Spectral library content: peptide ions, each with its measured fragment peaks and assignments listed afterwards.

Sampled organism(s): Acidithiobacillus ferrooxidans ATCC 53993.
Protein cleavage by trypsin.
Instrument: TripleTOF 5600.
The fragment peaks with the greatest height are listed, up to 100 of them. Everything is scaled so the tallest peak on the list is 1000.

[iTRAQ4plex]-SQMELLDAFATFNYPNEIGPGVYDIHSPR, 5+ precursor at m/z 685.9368
759.527;1000
1196.674;944
620.275;874 b4
674.303;856
120.080;744 Imm-F
1125.644;698
1267.716;572
1054.606;554
733.363;526 b5
787.396;490
915.466;490
136.075;474 Imm-Y
563.409;401
159.090;390
1197.629;382
977.629;339
1310.745;333
609.341;320 y5
1168.684;313
1338.746;305
961.469;303 b7
887.439;298 y7
291.215;285
491.237;278 b3
1338.772;265
762.421;251
502.271;250
830.571;235
360.197;235 b2
1125.651;220
1026.611;207
991.494;203
145.108;196 tag ion
212.102;194 int GPG
1120.543;192
496.254;183 y4
1267.721;176
545.310;173
559.279;167
724.370;163 y6
255.144;161 y2-NH3
272.176;160 y2
1140.576;158 y10
341.142;158 int PNE
400.278;156
810.485;155
1043.515;153 y9
301.198;152
615.422;150
454.273;149
567.370;147
1239.713;146
1032.505;142 b8
1097.631;142
1473.833;138
631.310;136
463.242;129 a3
744.389;129
830.564;129
876.481;125
818.405;124
1026.625;122
371.151;120
359.205;115 y3
283.159;114
487.336;114
226.117;110
810.499;109
705.395;108
793.462;108
603.307;108
747.378;107
444.238;106
986.506;106 y8
615.358;105
1501.838;105
419.311;105
592.284;104 a4
957.498;104
228.182;102
175.085;100
1028.542;100
1179.600;99 b9
221.127;98
846.439;97 b6
1196.678;96
782.492;95
1104.565;93
342.179;93 y3-NH3
306.161;92
260.137;91
302.150;91
415.237;90
662.479;90
101.071;89 Imm-Q
300.129;88
132.081;88
530.257;87
235.107;85
130.064;83
How sure: 0.99

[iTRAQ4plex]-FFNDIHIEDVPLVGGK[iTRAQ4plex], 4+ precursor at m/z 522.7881
668.316;1000 b4
405.256;565 y3
401.227;485
781.401;479 b5
1275.613;273 b9
110.071;248 Imm-H
504.325;229 y4
918.448;198
348.235;152 y2
373.231;132
879.519;129
291.215;121 y1
553.288;113 b3
992.605;92
145.109;89 tag ion
611.366;85
495.221;83 int HIED
292.179;80 b1
251.150;74 int IH
918.458;72 b6
1178.687;66
651.415;65
780.446;63
290.194;61
273.168;61
159.090;58
608.306;54
753.396;53
1160.590;51 b8
651.283;48 b4-NH3
879.505;43
223.156;41 int IH-CO
634.371;41
258.125;40
1131.522;40
890.463;40 b15-H2O++
1031.536;39 b7
498.279;39
763.421;38
358.164;34
272.178;33
862.497;33
890.449;32
667.315;30
992.598;30
264.183;29 a1
583.368;28
1249.747;28
774.361;27
183.148;26
617.404;26 y5
216.148;26
1275.625;26
120.081;25 Imm-F
591.377;25
187.088;25
984.445;25
1346.698;25
594.299;24
362.179;24 int HIE-H2O
387.230;24
477.248;23
666.317;23
1257.605;23 b9-H2O
230.126;23
364.233;23 int IHI
566.308;23
736.373;23 b11++
745.402;22
525.304;22
439.247;21 b2
380.193;21 int HIE
1249.722;21
1273.601;21
975.570;21
710.417;21
1374.662;20 b10
606.340;20
502.289;20
819.479;20
246.197;20
200.120;20
155.085;20
404.254;19
570.316;18
228.184;18
1359.764;17
780.453;17
132.081;17
370.221;16
175.119;16
188.154;16
627.300;16
480.230;16
887.445;15
400.225;15
211.132;15
369.155;15
454.267;15
444.307;15
How sure: 0.99

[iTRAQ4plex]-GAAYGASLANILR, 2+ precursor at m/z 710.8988
1276.698;1000
344.205;681 b3
914.552;626 y9
1077.611;506 y10
857.513;368 y8
263.112;358
273.169;336 b2
722.366;322 b7
479.269;315
507.272;295 b4
1228.647;290
1219.686;274 y12
175.117;272 y1
1148.638;272 y11
1157.611;265
110.071;260
786.501;258 y7
316.203;252
798.423;234
759.403;233
973.526;225
400.229;224
564.299;220 b5
635.334;220 b6
957.476;213
702.366;213
274.160;205
1984.054;197
817.398;192
458.273;190
562.271;188
603.316;187
694.403;177
532.275;176
136.075;175 Imm-Y
546.297;172
960.536;170
789.389;166
731.418;165
515.337;162 y4
692.367;162
872.460;159
246.160;154
145.114;153
163.121;153
1130.586;150
382.181;148
549.284;148
1235.533;145
1669.923;144
915.482;143
761.429;143
245.179;142 a2
120.080;140
477.249;140
586.347;140
765.395;140
810.435;138
744.378;138
648.337;137
699.419;137
410.224;137
829.509;137
228.143;134
413.233;134
271.171;134 y2-NH3
334.156;132
475.220;132
428.232;129
620.347;129
639.381;129
904.446;129
687.343;127
782.435;127
859.452;127
402.226;126
216.129;126
329.235;124
235.123;123
768.403;123
324.187;123
202.136;121
983.482;121
525.270;119
633.309;118
574.332;117
457.266;116
728.339;115
272.170;115
580.331;115
528.296;112
679.330;112
754.375;112
607.326;112
673.352;112
704.357;112 b7-H2O
895.482;112
1086.591;112
518.284;111
651.349;111
How sure: 0.99

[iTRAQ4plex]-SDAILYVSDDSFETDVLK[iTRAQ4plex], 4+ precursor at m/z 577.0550
418.206;1000 b3
531.289;862 b4
291.216;629 y1
644.375;579 b5
404.299;576 y2
347.168;466 b2
136.076;269 Imm-Y
120.081;226 Imm-F
514.310;206
503.292;188 a4
503.367;173 y3
807.436;154 b6
1017.584;151
719.433;149 y5
618.398;138 y4
390.211;131 a3
386.256;105
603.321;105
764.453;103
731.375;103
110.071;102
235.127;98
326.184;93
651.366;93
277.132;82
848.488;81 y6
821.464;80
203.067;75 int SD
489.237;75
318.100;71
332.147;69
175.097;66
387.121;66
616.383;64 a5
300.083;61
145.109;61 tag ion
468.270;60
102.054;58 Imm-E
249.143;58
844.476;57
246.187;57
486.274;55
275.181;55
714.348;52
207.111;51
217.084;51
232.138;49 b1
535.206;49
831.474;48
1035.595;46
346.155;45
388.241;45
557.305;44
417.197;44
701.385;44
360.139;43
301.207;43
697.346;43
461.278;43 int AILY
405.122;42 int SDDS
906.519;42 b7
403.279;41
499.290;41
626.347;41
992.539;40
358.255;40
310.107;39
991.561;39
649.295;37
1130.676;37
552.206;36
516.257;35
519.269;35
507.236;35
780.427;34
973.507;34
1219.738;34
562.265;34
549.258;33
598.356;33
716.382;32
812.439;29
605.296;29
769.349;26
702.421;23 y5-NH3
777.396;23
996.543;22
779.437;22 a6
1082.605;22
830.490;21
977.505;21
955.523;18
703.349;18
1381.615;17
938.464;16
904.531;16
934.536;16
960.578;15
933.453;13
941.476;13
How sure: 0.99

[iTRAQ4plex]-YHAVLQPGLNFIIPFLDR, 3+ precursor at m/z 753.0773
647.351;1000 y5
516.269;986 b3
615.338;871 b4
873.522;654 y7
857.473;646
760.439;622 y6
728.424;443 b5
445.232;429 b2
1134.629;413 y9
1020.605;351 y8
245.125;338
382.207;322 int PGLN
587.338;318
388.269;307
630.332;277 y5-NH3
550.292;226 y4
120.079;219 Imm-F
217.134;214
175.115;206
533.278;198 y4-NH3
308.168;197 b1
291.216;192
155.080;191
506.287;179
386.210;173 y3-NH3
268.164;171 int PGL
234.125;161
358.206;159
597.332;157 b4-H2O
110.072;149 Imm-H
613.325;146
136.074;142 Imm-Y
473.251;140
535.309;139
611.316;134
375.208;128
1011.533;126
462.252;123
743.416;119 y6-NH3
501.285;118
280.159;115
663.325;113
751.413;113
429.239;111
488.266;105 a3
1304.746;105 y11
417.241;104 a2
515.279;104
690.398;103
273.117;103 y2-NH3
819.468;100
393.209;99
330.158;99
700.408;99
529.273;98
262.135;97
511.252;95
573.265;93
989.573;91
240.132;91
642.364;91 int PGLNFI
626.307;89
514.284;89
802.419;89
233.163;88
685.386;88
659.326;86
678.325;85
587.330;85
777.399;84
829.490;83
695.364;83
890.486;83
636.300;81
590.356;81
558.334;81
518.258;80
513.262;80
1401.803;80 y12
956.496;79
705.365;79
986.530;79
811.391;78
1237.693;78 b10
808.391;77
1384.765;77 b11
2154.227;77
751.352;77
983.589;76
884.456;75
1100.561;75
856.467;75 b6
794.438;74
1127.614;73
770.361;73
763.394;73
742.385;69
1033.551;68 b17-NH3++
891.450;67
745.388;67
How sure: 0.99